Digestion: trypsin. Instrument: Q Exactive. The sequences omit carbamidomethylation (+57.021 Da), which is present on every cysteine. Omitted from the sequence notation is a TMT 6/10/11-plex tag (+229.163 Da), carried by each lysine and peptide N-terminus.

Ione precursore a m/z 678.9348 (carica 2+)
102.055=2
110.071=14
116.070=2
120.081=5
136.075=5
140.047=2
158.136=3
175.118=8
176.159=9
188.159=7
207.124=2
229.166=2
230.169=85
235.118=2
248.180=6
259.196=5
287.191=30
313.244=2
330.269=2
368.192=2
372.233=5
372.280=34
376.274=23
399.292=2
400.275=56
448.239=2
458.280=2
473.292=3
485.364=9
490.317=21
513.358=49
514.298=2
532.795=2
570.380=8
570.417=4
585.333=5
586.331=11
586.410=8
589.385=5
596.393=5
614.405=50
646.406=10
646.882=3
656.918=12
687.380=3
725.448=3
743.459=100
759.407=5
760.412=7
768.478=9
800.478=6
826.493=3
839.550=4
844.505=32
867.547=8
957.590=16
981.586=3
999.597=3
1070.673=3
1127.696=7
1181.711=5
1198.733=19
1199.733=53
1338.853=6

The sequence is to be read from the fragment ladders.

Precursor (2+) at m/z 678.9348: neutral mass 1355.855 Da.

y series read C-terminus first; origin at water plus a proton (19.018):
y1 376.274: +357.256 = K(+229.16)
y2 490.317: +114.043 = N
y3 589.385: +99.068 = V
y4 646.406: +57.021 = G
y5 743.459: +97.053 = P
y6 844.505: +101.046 = T
y7 957.590: +113.085 = L/I
y8 1070.673: +113.083 = L/I
What is left from the last y ion to MH+: 286.19 = G with the terminal +229.16

Here is the b series, read from the N-terminus and starting from a proton (1.007):
b1 287.191: +286.184 = G with the terminal +229.16
b2 400.275: +113.084 = L/I
b3 513.358: +113.083 = L/I
b4 614.405: +101.047 = T
b6 768.478: +154.073 = a gap (could be G + P, in either order)
b7 867.547: +99.069 = V
b8 981.586: +114.039 = N
Last b ion to MH+ minus water: 357.27 = K(+229.16)

The sequence assigned to this spectrum is GIITPGVNK, and its computed mass is 1355.854 Da. Telling L from I takes more than these masses.

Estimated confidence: near certain
Peak assignments:
230.169 → cleaved tag
259.196 → a1
287.191 → b1
368.192 → PGVN internal
372.233 → y5^2
372.280 → a2
376.274 → y1
400.275 → b2
473.292 → y2-NH3
485.364 → a3
490.317 → y2
513.358 → b3
586.410 → a4
589.385 → y3
596.393 → b4-H2O
614.405 → b4
646.406 → y4
743.459 → y5
768.478 → b6
826.493 → y6-H2O
839.550 → a7
844.505 → y6
867.547 → b7
957.590 → y7
981.586 → b8
1070.673 → y8